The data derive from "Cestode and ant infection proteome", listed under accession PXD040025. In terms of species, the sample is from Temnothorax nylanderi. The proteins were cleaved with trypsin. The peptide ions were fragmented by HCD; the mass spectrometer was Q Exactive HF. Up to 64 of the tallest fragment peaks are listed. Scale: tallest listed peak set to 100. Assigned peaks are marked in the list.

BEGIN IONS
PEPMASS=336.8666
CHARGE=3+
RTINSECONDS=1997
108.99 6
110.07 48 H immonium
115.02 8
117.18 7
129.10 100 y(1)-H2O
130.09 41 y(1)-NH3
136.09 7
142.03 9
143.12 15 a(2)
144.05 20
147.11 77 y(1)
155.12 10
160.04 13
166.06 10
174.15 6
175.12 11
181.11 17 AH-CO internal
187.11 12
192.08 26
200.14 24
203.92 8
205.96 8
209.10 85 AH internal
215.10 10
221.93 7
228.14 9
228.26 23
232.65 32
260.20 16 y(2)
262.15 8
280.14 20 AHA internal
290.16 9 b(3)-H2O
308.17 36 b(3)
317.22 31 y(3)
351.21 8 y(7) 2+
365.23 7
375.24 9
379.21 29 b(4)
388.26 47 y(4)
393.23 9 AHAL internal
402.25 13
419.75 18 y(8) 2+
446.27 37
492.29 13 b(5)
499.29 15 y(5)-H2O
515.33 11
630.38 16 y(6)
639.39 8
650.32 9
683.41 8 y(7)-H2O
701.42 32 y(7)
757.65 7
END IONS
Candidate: VAHALEAGLK, probability 0.99
Mods: none
Formula: C45H77N13O13
Calculated monoisotopic mass: 1007.5764 Da
Precursor mass error: +1.6 ppm
Explained intensity: 65%
Bond coverage: 8 of 9
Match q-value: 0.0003